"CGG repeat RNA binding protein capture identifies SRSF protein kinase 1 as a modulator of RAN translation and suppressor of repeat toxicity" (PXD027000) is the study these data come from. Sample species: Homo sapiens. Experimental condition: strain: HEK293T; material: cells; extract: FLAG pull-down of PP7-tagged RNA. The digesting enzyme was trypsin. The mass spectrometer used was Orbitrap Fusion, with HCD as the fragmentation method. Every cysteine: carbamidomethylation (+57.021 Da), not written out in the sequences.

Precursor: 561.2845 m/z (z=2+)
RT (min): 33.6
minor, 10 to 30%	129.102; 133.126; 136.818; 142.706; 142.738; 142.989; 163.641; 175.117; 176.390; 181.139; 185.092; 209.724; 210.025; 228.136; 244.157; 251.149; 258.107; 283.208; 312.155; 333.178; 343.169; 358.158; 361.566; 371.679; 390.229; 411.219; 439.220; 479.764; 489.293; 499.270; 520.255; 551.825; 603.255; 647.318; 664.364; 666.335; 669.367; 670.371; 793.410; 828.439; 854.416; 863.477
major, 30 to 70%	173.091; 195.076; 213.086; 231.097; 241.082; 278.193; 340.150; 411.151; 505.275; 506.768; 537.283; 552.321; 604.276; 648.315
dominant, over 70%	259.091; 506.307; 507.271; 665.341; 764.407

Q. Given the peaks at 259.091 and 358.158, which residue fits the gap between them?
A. They sit 99.067 apart, and that matches valine (V) (residue mass 99.068).

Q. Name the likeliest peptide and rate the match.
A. EEVVQK[+4.0251]EQE - 99%

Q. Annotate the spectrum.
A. 537.283 = y4 | 665.341 = y5 | 333.178 = y5^2 | 764.407 = y6 | 863.477 = y7 | 259.091 = b2 | 358.158 = b3 | 258.107 = y2-H2O | 520.255 = y4-NH3 | 647.318 = y5-H2O | 648.315 = y5-NH3 | 241.082 = b2-H2O | 340.150 = b3-H2O | 439.220 = b4-H2O | 828.439 = b7-H2O | 231.097 = a2 | 390.229 = internal QK[+4.0251]E | 489.293 = internal VQK[+4.0251]E

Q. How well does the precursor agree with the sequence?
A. -0.5 ppm, based on a calculated m/z of 561.2848.

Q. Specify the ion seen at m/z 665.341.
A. m/z 665.341 represents y5, namely the last 5 residues (QKEQE), charge 1+.

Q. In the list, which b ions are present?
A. b2 and b3.